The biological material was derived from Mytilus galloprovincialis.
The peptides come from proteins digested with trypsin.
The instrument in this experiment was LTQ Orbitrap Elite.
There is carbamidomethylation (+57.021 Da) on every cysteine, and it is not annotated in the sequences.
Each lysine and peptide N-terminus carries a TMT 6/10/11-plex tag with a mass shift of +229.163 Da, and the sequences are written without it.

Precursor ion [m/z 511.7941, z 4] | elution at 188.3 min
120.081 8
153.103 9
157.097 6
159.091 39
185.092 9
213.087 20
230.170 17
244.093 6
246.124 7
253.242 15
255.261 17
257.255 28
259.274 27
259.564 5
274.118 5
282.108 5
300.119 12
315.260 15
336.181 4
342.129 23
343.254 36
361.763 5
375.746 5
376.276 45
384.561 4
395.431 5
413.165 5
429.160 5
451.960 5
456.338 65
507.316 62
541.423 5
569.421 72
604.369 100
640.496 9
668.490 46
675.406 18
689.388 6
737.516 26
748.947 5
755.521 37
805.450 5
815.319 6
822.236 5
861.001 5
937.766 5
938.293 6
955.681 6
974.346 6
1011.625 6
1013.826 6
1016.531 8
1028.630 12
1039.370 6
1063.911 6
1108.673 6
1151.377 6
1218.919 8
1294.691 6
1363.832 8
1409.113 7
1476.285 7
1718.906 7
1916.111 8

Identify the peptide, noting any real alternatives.
- IILVSWSPDEAPMK (prob. 99%)

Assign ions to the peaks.
157.097 [int(SP-28)], 159.091 [W immonium], 185.092 [int(SP)], 213.087 [int(PD)], 230.170 [tag ion], 246.124 [int(SW-28)], 274.118 [int(SW)], 282.108 [int(SPD-18)], 300.119 [int(SPD)], 315.260 [a1], 342.129 [int(PDE)], 343.254 [b1], 376.276 [y1], 413.165 [int(PDEA)], 429.160 [int(SPDE)], 456.338 [b2], 507.316 [y2], 541.423 [a3], 569.421 [b3], 604.369 [y3], 640.496 [a4], 668.490 [b4], 675.406 [y4], 737.516 [b5-18], 755.521 [b5], 1016.531 [y7], 1028.630 [b7]

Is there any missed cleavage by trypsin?
The peptide contains none.

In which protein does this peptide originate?
Cofilin (MGAL_10B014486, A0A8B6CVU1), residues 90 to 103 (other genes whose proteins hold it: 2).